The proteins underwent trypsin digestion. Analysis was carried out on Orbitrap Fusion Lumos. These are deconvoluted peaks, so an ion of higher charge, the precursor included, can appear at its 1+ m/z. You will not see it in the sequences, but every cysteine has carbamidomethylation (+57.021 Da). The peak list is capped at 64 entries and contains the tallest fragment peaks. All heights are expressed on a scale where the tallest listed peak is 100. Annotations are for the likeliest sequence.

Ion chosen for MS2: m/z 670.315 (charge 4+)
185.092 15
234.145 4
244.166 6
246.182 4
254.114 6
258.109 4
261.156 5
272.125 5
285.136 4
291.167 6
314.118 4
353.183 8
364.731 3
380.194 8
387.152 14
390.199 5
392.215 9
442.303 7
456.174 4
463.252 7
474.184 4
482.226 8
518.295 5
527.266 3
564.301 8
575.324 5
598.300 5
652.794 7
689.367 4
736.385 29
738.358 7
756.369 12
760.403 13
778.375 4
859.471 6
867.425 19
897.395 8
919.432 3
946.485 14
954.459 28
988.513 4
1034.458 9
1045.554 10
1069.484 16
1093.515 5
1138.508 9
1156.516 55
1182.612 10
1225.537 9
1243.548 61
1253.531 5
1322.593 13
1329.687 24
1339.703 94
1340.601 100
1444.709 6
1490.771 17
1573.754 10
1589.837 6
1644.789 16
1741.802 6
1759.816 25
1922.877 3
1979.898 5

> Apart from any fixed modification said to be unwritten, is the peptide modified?
Negative.

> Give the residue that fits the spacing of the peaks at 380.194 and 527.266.
Measured gap 147.072 versus residue mass 147.068: a match to phenylalanine (F).

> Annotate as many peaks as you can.
261.156 y2+, 390.199 y3+, 518.295 y4+, 946.485 y8+, 1045.554 y9+, 1182.612 y10+, 1329.687 y11+, 1444.709 y12+, 1573.754 y13+, 1644.789 y14+, 1759.816 y15+, 1922.877 y16+, 1979.898 y17+, 380.194 b3+, 527.266 b4+, 598.300 b5+, 756.369 b7+, 919.432 b8+, 1034.458 b9+, 778.375 y13-H2O++, 1741.802 y15-H2O+, 738.358 b7-H2O+

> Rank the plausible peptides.
LEHFATGYDAEDFHVAEEVKENK (firm)

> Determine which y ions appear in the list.
y2, y3, y4, y8, y9, y10, y11, y12, y13, y14, y15, y16 and y17.

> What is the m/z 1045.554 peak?
Ion: y9+. m/z: 1045.554. Corresponds to the last 9 residues (VAEEVKENK), charge 1+.

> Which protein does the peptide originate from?
DNA-directed RNA polymerase I subunit RPA34 (RPA34, P47006), residues 168 to 190.

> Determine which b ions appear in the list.
b3, b4, b5, b7, b8 and b9.